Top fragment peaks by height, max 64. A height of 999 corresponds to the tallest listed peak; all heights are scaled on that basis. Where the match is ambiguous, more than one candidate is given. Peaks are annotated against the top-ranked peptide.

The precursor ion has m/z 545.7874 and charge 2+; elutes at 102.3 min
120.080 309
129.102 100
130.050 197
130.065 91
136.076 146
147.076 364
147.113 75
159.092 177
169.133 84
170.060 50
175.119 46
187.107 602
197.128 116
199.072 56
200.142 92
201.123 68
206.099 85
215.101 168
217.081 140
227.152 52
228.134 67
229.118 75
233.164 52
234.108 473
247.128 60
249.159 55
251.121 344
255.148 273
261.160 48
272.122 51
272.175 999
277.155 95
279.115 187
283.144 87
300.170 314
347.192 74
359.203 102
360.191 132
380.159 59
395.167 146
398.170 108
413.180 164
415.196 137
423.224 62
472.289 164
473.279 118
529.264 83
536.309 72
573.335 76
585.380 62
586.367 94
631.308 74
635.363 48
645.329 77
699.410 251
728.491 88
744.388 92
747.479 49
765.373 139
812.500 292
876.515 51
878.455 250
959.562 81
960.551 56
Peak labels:
| m/z | ion |
|---|---|
| 147.076 | y1 +Q |
| 234.108 | y2 +S |
| 347.192 | y3 +L |
| 272.122 | b3 +VGD |
| 631.308 | b6 +PVY |
| 744.388 | b7 +L |
| 130.050 | y1-NH3 |
| 217.081 | y2-NH3 |
| 129.102 | a2 |
| 136.076 | imm(Y) |
Sequences that fit: {"VGDPVYLLSQ": "90%"}
Calculated mass: 1089.5706 Da; Precursor mass error: -9.5 ppm; Share of listed intensity explained: 18%; Bonds covered: 5 of 9; Precursor neutral mass: 1089.560 Da; Order not shown by the fragments: V1-D3, P4-Y6

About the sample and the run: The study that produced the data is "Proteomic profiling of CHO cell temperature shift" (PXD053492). This sample is of Cricetulus griseus origin. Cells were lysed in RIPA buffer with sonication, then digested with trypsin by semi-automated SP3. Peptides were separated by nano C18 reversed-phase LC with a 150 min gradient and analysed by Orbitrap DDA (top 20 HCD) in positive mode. Conditions of this sample: strain: CHO-K1 (monoclonal antibody producing); material: cells; medium: SFM-II; treatment: temperature shift to 31 °C. The protease here was trypsin. MS2 spectra: HCD, acquired on Orbitrap Eclipse.